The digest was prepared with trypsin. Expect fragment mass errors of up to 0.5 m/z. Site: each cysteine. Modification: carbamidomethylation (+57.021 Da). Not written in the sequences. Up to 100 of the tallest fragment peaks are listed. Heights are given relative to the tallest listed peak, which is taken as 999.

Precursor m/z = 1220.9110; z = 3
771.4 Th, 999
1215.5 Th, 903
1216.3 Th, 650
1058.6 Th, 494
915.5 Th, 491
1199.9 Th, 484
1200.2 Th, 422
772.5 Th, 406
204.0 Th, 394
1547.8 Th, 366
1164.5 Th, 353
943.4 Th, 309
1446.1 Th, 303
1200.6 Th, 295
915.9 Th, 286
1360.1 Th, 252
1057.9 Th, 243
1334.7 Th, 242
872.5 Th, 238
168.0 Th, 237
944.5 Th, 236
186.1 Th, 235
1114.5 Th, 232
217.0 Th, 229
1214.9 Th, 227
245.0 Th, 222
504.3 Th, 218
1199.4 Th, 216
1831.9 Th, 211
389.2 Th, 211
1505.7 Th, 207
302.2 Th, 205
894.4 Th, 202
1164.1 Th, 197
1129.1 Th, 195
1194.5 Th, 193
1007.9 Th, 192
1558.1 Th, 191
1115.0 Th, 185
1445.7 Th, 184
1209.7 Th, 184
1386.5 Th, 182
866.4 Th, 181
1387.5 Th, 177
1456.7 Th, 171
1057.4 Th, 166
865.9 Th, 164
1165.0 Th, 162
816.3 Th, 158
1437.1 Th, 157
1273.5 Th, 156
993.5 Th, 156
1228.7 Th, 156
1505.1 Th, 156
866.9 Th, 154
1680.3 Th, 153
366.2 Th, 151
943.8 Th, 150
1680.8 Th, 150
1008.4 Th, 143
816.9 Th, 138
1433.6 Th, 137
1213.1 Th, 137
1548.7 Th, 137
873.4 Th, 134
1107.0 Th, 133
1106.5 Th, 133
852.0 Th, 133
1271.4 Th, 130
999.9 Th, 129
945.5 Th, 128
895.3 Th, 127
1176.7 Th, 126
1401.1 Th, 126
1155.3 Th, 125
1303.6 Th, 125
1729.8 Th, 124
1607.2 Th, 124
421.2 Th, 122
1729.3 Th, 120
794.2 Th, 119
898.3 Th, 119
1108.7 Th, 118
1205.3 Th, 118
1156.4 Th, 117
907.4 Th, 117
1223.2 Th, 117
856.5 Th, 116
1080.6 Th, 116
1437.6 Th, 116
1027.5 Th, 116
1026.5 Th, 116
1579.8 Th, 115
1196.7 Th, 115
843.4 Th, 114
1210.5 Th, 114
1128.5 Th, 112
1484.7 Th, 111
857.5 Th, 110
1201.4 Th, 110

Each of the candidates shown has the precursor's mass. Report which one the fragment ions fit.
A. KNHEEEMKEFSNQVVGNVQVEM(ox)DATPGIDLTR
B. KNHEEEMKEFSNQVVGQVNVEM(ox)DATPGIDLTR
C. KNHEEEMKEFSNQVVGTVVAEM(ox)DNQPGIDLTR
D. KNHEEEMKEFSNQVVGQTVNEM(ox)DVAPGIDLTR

B fits best.

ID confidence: 0.99
Identified fragments: 389.2 (y3), 504.3 (y4), 771.4 (y7), 772.5 (y7 M+1), 816.3 (b13^2), 865.9 (b14^2), 872.5 (y8), 873.4 (y8 M+1), 898.3 (b7), 915.5 (b15^2), 943.4 (y9), 1007.9 (b17^2), 1026.5 (b8), 1057.4 (b18^2), 1058.6 (y10), 1114.5 (b19^2), 1164.5 (b20^2), 1214.9 (parent-H2O^3), 1228.7 (b21^2), 1334.7 (y12), 1360.1 (b23^2), 1433.6 (y13), 1446.1 (b25^2), 1547.8 (y14), 1548.7 (y14 M+1), 1831.9 (y17)